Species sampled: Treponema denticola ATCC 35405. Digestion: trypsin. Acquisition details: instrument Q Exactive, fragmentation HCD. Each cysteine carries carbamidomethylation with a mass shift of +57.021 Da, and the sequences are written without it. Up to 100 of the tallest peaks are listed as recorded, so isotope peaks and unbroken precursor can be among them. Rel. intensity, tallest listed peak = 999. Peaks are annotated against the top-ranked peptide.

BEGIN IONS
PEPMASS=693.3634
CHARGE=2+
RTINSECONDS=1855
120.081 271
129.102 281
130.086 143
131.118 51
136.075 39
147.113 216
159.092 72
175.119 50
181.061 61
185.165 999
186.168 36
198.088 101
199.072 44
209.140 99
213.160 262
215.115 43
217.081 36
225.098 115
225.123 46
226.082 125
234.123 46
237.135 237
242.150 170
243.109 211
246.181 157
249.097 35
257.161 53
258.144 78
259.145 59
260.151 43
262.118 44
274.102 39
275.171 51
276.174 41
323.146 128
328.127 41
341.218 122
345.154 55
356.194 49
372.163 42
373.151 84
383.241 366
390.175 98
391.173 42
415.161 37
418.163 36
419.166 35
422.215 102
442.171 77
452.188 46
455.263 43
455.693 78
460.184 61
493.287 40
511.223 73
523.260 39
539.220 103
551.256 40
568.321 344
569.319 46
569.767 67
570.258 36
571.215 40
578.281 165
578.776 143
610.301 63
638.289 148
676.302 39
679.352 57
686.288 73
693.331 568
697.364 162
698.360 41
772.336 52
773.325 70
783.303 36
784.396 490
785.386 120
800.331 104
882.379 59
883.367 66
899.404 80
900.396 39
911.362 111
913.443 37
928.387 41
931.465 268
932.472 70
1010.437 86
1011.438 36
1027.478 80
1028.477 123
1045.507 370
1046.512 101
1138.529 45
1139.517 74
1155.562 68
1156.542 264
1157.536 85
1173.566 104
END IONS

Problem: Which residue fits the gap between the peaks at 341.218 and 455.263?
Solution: The two peaks differ by 114.045; this matches asparagine (N), residue mass 114.043.

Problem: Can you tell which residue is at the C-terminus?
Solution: That is lysine (K).

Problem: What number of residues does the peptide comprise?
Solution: It has 12 residues.

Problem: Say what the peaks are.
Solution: [(147.113, "y1"), (246.181, "y2"), (383.241, "y3"), (568.321, "y5"), (697.364, "y6"), (784.396, "y7"), (931.465, "y8"), (1045.507, "y9"), (523.260, "y9^2"), (1173.566, "y10"), (213.160, "b2"), (341.218, "b3"), (455.263, "b4"), (129.102, "y1-H2O"), (130.086, "y1-NH3"), (493.287, "y4-H2O"), (679.352, "y6-H2O"), (1028.477, "y9-NH3"), (1155.562, "y10-H2O"), (1156.542, "y10-NH3"), (578.281, "y10-H2O^2"), (185.165, "a2"), (199.072, "int(SE-H2O)"), (209.140, "int(HV-CO)"), (215.115, "int(QN-CO)"), (217.081, "int(SE)"), (234.123, "int(NF-CO)"), (237.135, "int(HV)"), (242.150, "int(IQ)"), (243.109, "int(QN)"), (262.118, "int(NF)"), (274.102, "int(SEG)"), (323.146, "int(GQH)"), (356.194, "int(IQN)"), (390.175, "int(QNF)"), (422.215, "int(GQHV)"), (452.188, "int(EGQH)"), (120.081, "immonium F"), (186.168, "a2+i"), (932.472, "y8+i"), (1046.512, "y9+i"), (1157.536, "y10-NH3+i")]

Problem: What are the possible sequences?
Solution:
#1 VIQNFSEGQHVK 99%

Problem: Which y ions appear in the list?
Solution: y1, y2, y3, y5, y6, y7, y8, y9 and y10.

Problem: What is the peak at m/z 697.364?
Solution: Peak m/z 697.364 -> y6: the last 6 residues (EGQHVK), charge 1+.